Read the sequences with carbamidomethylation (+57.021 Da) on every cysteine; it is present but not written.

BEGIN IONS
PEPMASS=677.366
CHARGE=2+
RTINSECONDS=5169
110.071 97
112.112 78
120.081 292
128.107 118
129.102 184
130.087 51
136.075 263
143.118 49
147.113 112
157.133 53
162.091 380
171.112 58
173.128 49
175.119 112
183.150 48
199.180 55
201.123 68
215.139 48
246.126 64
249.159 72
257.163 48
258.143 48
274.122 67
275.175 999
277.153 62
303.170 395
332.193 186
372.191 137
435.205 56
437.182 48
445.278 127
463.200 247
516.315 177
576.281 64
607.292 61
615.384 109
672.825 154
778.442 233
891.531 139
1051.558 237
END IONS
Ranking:
1. (+26.02)-LYCIYVAIGQK [very likely, 85%]
Modifications: an acetaldehyde adduct on the N-terminus; Calculated mass: 1352.7162 Da; Backbone bonds with an ion: 9 of 10; Protein's organism: Mus musculus; Precursor neutral mass: 1352.717 Da; Stretches of unproven order: L1-Y2
Fragment ions:
m/z 275.18: y2
m/z 303.17: b2
m/z 136.08: immonium Y
m/z 463.20: b3
m/z 1051.56: y9
m/z 778.44: y7
m/z 332.19: y3
m/z 129.10: y1-H2O
m/z 516.32: y5
m/z 891.53: y8
m/z 445.28: y4
m/z 147.11: y1
m/z 615.38: y6
m/z 112.11: a1
m/z 249.16: int. IY-CO
m/z 274.12: int. CI
m/z 576.28: b4
m/z 246.13: int. CI-CO
m/z 277.15: int. IY
m/z 171.11: int. VA
m/z 435.21: a3
m/z 130.09: y1-NH3
m/z 143.12: int. VA-CO
m/z 257.16: y2-H2O
m/z 437.18: int. YCI
m/z 258.14: y2-NH3

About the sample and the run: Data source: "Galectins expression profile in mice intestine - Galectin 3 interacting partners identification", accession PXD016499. This one is from Mus musculus. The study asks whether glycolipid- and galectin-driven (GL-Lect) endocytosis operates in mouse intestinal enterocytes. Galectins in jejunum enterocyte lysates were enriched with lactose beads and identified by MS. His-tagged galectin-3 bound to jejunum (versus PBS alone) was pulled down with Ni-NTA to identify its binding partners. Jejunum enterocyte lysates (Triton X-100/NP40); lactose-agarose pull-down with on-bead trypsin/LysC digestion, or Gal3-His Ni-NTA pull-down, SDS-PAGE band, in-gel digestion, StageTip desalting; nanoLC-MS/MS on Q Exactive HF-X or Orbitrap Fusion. The sample: strain: C57BL/6; material: jejunum enterocytes. The peptides come from proteins digested with trypsin. Fragmentation = HCD.